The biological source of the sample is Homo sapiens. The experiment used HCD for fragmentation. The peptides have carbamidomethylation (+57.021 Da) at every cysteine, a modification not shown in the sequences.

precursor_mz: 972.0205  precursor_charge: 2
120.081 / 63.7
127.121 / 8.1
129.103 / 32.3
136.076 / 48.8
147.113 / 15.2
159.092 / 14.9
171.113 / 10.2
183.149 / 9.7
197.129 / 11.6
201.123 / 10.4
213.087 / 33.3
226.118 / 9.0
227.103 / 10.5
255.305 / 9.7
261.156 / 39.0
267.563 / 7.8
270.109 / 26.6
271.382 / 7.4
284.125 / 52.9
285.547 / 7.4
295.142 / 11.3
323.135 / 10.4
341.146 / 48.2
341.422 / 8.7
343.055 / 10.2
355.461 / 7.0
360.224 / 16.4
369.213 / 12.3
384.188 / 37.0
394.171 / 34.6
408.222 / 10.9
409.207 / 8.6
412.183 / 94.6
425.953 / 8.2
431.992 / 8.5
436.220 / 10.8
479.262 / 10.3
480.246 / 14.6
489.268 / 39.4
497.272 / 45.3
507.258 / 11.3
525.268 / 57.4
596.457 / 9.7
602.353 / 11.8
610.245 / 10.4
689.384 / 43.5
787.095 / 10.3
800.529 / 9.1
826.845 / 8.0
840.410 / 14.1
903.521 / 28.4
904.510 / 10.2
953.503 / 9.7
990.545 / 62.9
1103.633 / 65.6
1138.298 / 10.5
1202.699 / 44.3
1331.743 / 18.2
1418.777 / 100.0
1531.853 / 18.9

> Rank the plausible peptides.
AGPDAISEVLSTLSLEVNK (99%)

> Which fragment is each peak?
y1 147.113, y2 261.156, y3 360.224, y4 489.268, y5 602.353, y6 689.384, y8 903.521, y9 990.545, y10 1103.633, y11 1202.699, y12 1331.743, y13 1418.777, y14 1531.853, b3 226.118, b4 341.146, b5 412.183, b6 525.268, b9 840.410, b10 953.503, y1-H2O 129.103, b4-H2O 323.135, b5-H2O 394.171, b6-H2O 507.258, a5 384.188, a6 497.272, internal-IS 201.123, internal-PD 213.087, internal-GPD 270.109, internal-PDA 284.125

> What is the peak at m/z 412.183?
At m/z 412.183 the ion is b5, which denotes the first 5 residues (AGPDA), charge 1+.

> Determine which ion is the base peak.
The peak at m/z 1418.777 is assigned to y13, which represents the last 13 residues (SEVLSTLSLEVNK), charge 1+.